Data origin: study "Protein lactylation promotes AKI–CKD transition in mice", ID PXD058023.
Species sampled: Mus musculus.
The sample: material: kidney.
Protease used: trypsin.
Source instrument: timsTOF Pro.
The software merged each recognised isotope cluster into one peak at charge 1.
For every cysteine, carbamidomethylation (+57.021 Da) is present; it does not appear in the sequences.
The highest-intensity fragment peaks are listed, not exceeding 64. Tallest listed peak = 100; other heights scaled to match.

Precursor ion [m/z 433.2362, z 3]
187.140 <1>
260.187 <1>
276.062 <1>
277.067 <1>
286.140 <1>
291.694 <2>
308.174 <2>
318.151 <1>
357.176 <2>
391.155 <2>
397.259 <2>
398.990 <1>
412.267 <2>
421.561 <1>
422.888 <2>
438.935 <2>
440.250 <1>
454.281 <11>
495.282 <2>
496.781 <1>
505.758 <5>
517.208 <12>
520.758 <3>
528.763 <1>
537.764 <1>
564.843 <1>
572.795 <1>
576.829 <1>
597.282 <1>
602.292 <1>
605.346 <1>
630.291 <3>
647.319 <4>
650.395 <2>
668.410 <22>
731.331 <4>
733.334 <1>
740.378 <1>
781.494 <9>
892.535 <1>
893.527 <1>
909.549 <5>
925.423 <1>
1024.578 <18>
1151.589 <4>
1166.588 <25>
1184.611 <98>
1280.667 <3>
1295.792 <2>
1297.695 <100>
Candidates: {"ICDQLK(+86.04)GHLK": "strong, 90%"}
Modified residues: hydroxyisobutyrylation on K6
Chemical formula: C56H96N16O17S
Mass error: +0.6 ppm
Peak identities:
- 308.174: int. GHL
- 357.176: int. DQL
- 397.259: y3+
- 454.281: y4+
- 517.208: b4+
- 630.291: b5+
- 668.410: y5+
- 781.494: y6+
- 909.549: y7+
- 1024.578: y8+
- 1151.589: b9+
- 1184.611: y9+
- 1297.695: p+